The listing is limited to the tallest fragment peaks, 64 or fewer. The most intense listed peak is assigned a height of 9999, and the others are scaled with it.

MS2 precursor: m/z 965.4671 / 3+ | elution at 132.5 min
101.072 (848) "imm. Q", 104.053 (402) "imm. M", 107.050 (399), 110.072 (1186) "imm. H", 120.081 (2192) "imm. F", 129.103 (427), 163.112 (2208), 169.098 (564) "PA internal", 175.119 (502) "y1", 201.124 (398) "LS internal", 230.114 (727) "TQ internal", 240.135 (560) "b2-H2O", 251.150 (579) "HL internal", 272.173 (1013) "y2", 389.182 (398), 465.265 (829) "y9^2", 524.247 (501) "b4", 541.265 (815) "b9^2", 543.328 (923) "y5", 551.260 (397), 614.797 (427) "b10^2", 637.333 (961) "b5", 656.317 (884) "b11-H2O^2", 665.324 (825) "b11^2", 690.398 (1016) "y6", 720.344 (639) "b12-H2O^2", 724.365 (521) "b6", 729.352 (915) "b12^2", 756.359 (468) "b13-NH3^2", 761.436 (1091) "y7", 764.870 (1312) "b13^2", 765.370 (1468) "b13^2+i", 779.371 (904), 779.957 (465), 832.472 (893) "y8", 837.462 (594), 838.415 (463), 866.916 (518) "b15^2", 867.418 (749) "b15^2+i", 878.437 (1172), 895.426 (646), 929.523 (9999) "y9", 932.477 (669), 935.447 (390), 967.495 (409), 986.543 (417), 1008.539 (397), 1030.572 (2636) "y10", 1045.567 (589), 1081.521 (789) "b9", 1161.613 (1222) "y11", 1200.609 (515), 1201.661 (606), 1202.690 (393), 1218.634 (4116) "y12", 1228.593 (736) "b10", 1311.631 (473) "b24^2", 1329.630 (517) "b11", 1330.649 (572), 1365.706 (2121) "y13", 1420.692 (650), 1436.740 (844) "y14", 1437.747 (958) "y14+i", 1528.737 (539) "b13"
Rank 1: KEEHLSIEDFTQAFGMTPAAFSALPR with an M+1 precursor, fairly high
Calculated monoisotopic mass: 2892.4116 Da | Cleavages seen: 18 of 25 | Source protein: Villin-1 (VIL1, P09327) | Residues: 789-814 | Protein's organism: Homo sapiens | Precursor neutral mass: 2893.379 Da (M+1 peak) | Residues the ladder does not order: K1-H4, I7-D9, S22-L24

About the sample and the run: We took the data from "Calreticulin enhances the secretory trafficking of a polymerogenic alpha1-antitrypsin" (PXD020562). The specimen is from Homo sapiens. Sample details: strain: Huh7.5; material: hepatoma cells; treatment: transfected with eYFP-ATZ; extract: GFP-Trap pull-down of eYFP-ATZ. Peptides were generated by digestion with trypsin. Precursor fragmentation: HCD.